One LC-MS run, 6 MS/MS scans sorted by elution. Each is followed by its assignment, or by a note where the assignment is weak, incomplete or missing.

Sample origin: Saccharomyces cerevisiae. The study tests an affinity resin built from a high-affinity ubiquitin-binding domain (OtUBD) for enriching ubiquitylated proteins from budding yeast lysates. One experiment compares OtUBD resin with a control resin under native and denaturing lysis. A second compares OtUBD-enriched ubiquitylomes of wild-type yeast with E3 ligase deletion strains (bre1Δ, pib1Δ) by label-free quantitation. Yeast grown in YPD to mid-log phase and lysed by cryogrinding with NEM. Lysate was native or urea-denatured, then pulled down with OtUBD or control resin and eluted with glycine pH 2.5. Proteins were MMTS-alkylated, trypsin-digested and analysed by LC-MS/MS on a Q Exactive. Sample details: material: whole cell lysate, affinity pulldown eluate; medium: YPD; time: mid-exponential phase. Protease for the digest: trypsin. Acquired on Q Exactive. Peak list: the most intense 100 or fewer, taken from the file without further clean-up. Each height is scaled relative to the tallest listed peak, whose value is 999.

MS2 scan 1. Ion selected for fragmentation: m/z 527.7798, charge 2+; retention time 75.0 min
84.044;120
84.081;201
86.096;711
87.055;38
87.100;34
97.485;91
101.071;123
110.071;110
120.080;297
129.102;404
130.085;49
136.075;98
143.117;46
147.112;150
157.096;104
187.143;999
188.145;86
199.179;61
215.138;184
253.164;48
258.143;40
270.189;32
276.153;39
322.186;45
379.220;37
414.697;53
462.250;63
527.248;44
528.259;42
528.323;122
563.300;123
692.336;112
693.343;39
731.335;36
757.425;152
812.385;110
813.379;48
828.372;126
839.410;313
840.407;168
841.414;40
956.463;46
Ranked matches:
1. TLFETSVEK at M+1, 0.99
Peak identities:
147.11,y1
276.15,y2
462.25,y4
563.30,y5
692.34,y6
839.41,y7
215.14,b2
129.10,y1-H2O
130.09,y1-NH3
258.14,y2-H2O
187.14,a2
84.04,imm. E-H2O
84.08,imm. K-NH3
86.10,imm. L/I
120.08,imm. F
87.10,imm. L/I isotope
188.15,a2 isotope
693.34,y6 isotope
840.41,y7 isotope
841.41,y7 2nd isotope

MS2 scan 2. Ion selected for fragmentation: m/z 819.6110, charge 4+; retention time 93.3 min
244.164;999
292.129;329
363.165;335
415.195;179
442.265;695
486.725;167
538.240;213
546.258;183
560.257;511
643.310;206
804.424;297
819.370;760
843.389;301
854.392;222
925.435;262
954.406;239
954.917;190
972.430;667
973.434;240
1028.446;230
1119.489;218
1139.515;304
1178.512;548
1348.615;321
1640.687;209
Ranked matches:
1. NKREDAEEFTFNDDTEYDNHSFQPTPK at M+1, 0.90
Peak identities:
244.16,y2
442.27,y4
804.42,y7
954.41,y16++
643.31,b5
843.39,b7
972.43,b8
486.73,b8++
1119.49,b9
560.26,b9++
363.17,TFN internal
973.43,b8 isotope

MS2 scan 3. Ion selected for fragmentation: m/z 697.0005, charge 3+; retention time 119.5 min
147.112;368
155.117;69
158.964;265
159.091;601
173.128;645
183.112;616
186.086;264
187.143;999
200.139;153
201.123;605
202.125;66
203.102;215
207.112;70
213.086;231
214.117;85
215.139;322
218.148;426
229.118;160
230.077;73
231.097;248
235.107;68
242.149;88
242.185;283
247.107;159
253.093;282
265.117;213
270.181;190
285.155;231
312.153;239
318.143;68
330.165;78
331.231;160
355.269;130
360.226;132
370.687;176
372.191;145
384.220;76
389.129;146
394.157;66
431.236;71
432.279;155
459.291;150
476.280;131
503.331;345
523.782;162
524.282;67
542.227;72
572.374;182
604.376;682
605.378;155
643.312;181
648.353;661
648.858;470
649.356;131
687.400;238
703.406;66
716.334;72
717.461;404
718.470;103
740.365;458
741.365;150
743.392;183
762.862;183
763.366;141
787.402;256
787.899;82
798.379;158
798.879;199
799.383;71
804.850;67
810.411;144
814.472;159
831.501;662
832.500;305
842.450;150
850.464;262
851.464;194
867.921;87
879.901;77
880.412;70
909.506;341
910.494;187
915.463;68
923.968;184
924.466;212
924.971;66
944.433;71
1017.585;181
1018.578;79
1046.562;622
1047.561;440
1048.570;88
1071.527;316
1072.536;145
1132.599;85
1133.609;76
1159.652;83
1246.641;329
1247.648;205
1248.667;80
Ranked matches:
1. VTEYAC[Methylthio]DTIHSNYLTIAK at M+1, 0.99
Peak identities:
147.11,y1
218.15,y2
331.23,y3
432.28,y4
909.51,y8
1046.56,y9
523.78,y9++
1159.65,y10
762.86,y13++
798.38,y14++
879.90,y15++
944.43,y16++
201.12,b2
330.17,b3
200.14,y2-H2O
183.11,b2-H2O
312.15,b3-H2O
173.13,a2
394.16,TEY internal
202.13,b2 isotope
524.28,y9++ isotope
763.37,y13++ isotope
798.88,y14++ isotope
799.38,y14++ 2nd isotope
1047.56,y9 isotope
1048.57,y9 2nd isotope

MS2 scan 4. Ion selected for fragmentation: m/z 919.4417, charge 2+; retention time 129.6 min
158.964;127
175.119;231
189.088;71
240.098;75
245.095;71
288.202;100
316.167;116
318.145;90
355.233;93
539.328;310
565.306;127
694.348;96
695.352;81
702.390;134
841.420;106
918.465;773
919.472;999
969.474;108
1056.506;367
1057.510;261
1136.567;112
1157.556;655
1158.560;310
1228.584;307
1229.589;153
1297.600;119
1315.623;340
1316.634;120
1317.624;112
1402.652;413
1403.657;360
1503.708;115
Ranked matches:
1. VSFTSSATSQFENYIR at M+1, 0.99
Peak identities:
175.12,y1
288.20,y2
565.31,y4
694.35,y5
841.42,y6
969.47,y7
1056.51,y8
1157.56,y9
1228.58,y10
1315.62,y11
1402.65,y12
1503.71,y13
1297.60,y11-H2O
316.17,b3-H2O
189.09,TS internal
695.35,y5 isotope
1057.51,y8 isotope
1158.56,y9 isotope
1229.59,y10 isotope
1316.63,y11 isotope
1403.66,y12 isotope

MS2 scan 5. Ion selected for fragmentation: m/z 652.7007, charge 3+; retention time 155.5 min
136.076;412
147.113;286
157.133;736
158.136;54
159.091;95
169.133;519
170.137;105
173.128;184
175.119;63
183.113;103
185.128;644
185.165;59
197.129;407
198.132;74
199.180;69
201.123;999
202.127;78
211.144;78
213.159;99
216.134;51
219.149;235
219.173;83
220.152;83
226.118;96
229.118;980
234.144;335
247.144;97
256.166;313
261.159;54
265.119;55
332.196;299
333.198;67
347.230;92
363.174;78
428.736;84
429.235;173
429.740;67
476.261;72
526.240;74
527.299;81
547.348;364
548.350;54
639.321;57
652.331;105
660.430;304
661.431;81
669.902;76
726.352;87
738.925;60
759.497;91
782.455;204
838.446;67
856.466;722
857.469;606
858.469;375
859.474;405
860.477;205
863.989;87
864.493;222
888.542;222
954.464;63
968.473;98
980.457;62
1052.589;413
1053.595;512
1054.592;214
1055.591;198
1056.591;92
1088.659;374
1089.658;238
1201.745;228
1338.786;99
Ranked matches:
1. VEYPQHLSIEVISLLSK at M+1, 0.99
Peak identities:
147.11,y1
234.14,y2
347.23,y3
547.35,y5
660.43,y6
759.50,y7
888.54,y8
1088.66,y10
1201.75,y11
1338.79,y12
669.90,y12++
782.46,y14++
863.99,y15++
229.12,b2
954.46,b8
216.13,y2-H2O
639.32,b11-H2O++
201.12,a2
185.17,VI-CO internal
213.16,VI internal
226.12,PQ internal
363.17,PQH internal
429.24,SIEV internal
476.26,PQHL internal
526.24,YPQH internal
136.08,imm. Y
202.13,a2 isotope
548.35,y5 isotope
661.43,y6 isotope
864.49,y15++ isotope
1089.66,y10 isotope

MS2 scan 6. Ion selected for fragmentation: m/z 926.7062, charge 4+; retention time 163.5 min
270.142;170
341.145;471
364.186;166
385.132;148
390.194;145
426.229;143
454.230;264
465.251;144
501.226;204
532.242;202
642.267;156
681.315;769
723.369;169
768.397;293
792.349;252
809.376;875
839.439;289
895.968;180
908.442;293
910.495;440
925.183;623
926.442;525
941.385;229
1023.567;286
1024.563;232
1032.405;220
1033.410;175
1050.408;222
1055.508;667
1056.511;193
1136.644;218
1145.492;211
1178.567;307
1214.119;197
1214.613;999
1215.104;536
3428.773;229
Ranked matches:
1. EGESLGSSSESLLPENISTVKDFLQFVQYQNEK at M+1, 0.50
2. EGESLGSSSESLLPEN[Deamidated]ISTVKDFLQFVQYQNEK, 0.05
3. something unlisted, 0.45
The 1 Da shift has two readings: isotope or deamidation.
Peak identities, taking the likeliest candidate:
390.19,y3
681.32,y5
809.38,y6
908.44,y7
1055.51,y8
1214.12,y20++
1050.41,b11
501.23,y4-NH3
792.35,y6-NH3
385.13,b4-H2O
642.27,b7-H2O
1032.41,b11-H2O
1145.49,b12-H2O
341.15,PEN internal
454.23,LPEN internal
1033.41,b11-H2O isotope
1056.51,y8 isotope
1214.61,y20++ isotope
1215.10,y20++ 2nd isotope